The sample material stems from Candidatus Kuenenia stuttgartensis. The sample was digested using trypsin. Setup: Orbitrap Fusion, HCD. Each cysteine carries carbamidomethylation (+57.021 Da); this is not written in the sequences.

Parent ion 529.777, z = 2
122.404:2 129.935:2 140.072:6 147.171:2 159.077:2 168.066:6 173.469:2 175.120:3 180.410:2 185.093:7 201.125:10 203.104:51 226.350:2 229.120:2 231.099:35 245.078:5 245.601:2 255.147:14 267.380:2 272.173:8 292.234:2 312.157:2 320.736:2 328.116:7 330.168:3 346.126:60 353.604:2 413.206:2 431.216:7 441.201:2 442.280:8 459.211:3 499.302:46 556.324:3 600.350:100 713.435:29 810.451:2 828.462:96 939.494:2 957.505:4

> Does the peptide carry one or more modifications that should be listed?
No, none to report.

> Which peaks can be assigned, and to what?
159.077 int(TG), 175.120 y_1, 201.125 int(DI-CO), 203.104 a_2, 229.120 int(DI), 231.099 b_2, 245.078 int(ED), 255.147 y_2-NH3, 272.173 y_2, 312.157 int(DIT-H2O), 328.116 b_3-H2O, 330.168 int(DIT), 346.126 b_3, 431.216 a_4, 441.201 b_4-H2O, 442.280 y_4, 459.211 b_4, 499.302 y_5, 600.350 y_6, 713.435 y_7, 810.451 y_8-H2O, 828.462 y_8, 939.494 y_9-H2O, 957.505 y_9

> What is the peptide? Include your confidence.
TEDITGGLPR [near certain]